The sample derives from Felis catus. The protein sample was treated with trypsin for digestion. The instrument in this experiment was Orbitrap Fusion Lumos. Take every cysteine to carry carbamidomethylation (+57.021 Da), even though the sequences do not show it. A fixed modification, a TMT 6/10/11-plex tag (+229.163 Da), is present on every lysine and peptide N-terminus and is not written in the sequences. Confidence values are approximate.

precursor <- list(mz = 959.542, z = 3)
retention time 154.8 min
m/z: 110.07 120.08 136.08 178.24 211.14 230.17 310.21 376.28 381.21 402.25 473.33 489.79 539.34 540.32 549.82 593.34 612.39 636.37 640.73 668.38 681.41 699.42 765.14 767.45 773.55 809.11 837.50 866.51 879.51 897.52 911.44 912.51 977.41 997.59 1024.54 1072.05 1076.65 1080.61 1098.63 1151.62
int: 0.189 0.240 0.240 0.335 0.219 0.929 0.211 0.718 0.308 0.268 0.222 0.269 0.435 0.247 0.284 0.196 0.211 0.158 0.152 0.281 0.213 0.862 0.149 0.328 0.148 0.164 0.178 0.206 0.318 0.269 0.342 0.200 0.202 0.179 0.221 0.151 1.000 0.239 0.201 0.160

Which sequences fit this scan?
ATPLSPTVTLSMSADVPLVVEYK (prob. 99%)

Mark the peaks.
136.08 -> imm(Y); 211.14 -> internal-PL; 230.17 -> whole tag; 310.21 -> internal-VPL; 376.28 -> y1; 402.25 -> b2; 539.34 -> y2; 612.39 -> b4; 668.38 -> y3; 699.42 -> b5; 767.45 -> y4; 866.51 -> y5; 879.51 -> b7-H2O; 897.52 -> b7; 1076.65 -> y7

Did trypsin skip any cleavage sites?
Zero.

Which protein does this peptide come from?
DNA sliding clamp PCNA (PCNA, A0ABI7XM71), residues 267 to 289.